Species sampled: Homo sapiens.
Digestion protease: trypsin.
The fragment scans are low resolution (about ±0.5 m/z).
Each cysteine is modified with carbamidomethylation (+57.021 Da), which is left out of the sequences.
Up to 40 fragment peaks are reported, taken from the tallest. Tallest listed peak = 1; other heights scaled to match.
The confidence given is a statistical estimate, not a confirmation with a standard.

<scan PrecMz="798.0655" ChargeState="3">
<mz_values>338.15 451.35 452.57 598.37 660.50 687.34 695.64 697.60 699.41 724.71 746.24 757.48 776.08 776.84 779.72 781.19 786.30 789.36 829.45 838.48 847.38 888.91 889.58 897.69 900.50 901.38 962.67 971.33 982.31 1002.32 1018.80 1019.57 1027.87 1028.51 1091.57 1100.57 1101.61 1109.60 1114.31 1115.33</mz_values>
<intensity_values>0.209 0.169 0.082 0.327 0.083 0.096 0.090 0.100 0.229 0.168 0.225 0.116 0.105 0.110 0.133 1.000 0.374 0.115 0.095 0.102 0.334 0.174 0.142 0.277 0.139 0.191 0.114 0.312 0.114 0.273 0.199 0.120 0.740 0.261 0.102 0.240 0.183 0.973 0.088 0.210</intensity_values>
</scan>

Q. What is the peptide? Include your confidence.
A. TIENKQDAVDYLTW[Oxidation]TFLYR (good)

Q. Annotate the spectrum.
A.
ion	m/z
y2	338.15
y3	451.35
y4	598.37
y10^2	697.60
y5	699.41
b13^2	746.24
b7	829.45
b14-H2O^2	838.48
b14^2	847.38
b15-H2O^2	888.91
b8	900.50
y6	901.38
b16-H2O^2	962.67
b16^2	971.33
y7	1002.32
b17^2	1027.87
b18-H2O^2	1100.57
b18^2	1109.60

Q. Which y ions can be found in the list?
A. y2, y3, y4, y5, y6, y7 and y10.

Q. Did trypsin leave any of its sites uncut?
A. 1, on the C-terminal side of K5.

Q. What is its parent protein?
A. U5 small nuclear ribonucleoprotein 200 kDa helicase (SNRNP200, O75643), residues 1744 to 1762.

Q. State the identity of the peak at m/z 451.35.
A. m/z 451.35 is due to y3, that is, the last 3 residues (LYR), charge 1+.